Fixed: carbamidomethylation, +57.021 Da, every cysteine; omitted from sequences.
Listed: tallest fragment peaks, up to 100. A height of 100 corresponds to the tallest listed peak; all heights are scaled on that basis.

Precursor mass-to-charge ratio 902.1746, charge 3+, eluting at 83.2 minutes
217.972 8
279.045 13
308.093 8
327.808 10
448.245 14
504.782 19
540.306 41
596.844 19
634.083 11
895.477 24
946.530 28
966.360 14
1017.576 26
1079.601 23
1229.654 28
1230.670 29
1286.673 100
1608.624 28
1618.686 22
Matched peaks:
448.245  b11^2
504.782  b12^2
540.306  b13^2
596.844  b14^2
895.477  b11
946.530  y8
1017.576  y9
1079.601  b13
1229.654  y11
1286.673  y12
Sequence: GAARPTGGVGAIALLIGPDAPIVFDSIR, probability 90%
Mass error: -1.9 ppm
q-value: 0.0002
Organism: Candida albicans

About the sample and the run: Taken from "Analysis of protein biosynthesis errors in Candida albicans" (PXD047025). Sample from Candida albicans. The sample: strain: T0; genotype: wild type; material: cells; medium: YPD; time: exponential phase (OD 1.0-1.5). Peptides were generated by digestion with trypsin. What were the spectra measured on? Q Exactive.